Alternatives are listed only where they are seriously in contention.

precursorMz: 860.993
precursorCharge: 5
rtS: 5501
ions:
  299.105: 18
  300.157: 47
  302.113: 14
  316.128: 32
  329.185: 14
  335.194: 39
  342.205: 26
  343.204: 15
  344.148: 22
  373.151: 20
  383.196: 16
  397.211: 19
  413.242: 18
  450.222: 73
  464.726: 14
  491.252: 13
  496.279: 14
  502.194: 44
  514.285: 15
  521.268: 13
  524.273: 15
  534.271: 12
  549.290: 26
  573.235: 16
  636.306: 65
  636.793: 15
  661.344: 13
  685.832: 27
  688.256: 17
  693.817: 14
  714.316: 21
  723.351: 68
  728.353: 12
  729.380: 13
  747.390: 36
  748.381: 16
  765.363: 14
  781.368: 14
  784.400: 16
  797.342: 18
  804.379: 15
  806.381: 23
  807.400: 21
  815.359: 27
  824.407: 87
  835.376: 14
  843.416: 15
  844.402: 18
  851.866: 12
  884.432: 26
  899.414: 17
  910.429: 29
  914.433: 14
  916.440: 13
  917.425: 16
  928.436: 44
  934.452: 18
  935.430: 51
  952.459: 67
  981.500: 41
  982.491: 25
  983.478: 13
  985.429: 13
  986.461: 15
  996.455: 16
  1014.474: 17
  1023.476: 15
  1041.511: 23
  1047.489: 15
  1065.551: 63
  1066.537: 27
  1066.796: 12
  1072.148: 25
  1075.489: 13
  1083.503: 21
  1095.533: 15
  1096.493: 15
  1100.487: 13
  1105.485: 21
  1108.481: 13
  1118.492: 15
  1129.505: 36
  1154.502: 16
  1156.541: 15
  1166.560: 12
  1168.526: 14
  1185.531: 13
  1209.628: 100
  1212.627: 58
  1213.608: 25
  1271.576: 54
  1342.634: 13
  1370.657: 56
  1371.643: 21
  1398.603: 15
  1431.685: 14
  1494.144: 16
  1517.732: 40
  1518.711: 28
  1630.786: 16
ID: ADWEADLLATGGIEECPARYPNMHDDFSTNPHSVNYHK (0.90)
Mods: none | Elemental formula: C187H270N52O62S2 | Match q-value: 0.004 | Precursor neutral mass: 4299.929 Da | Order taken from the database: A1-W3, A9-M23, H24-T29, S33-K38
Annotated peaks: 373.15 b3+; 491.25 y8++; 502.19 b4+; 573.24 b5+; 688.26 b6+; 729.38 y6-H2O+; 747.39 y6+; 884.43 y7+; 899.41 y15++; 914.43 b8+; 981.50 y8+; 1095.53 y9+; 1185.53 b32+++

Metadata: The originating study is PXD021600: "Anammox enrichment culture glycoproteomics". Species listed for the study: Candidatus Kuenenia stuttgartensis and Candidatus Brocadia sapporoensis. Bead-beating lysis, TCA precipitation, reduction/alkylation, trypsin digestion, HLB desalting, optional ZIC glycopeptide enrichment or in-gel digestion; nanoLC C18 on Q Exactive Plus, DDA top10 (MS2 17K or 140K resolution). Recorded for this sample: material: enrichment culture biomass. Cleaved with trypsin. Precursors were fragmented using HCD.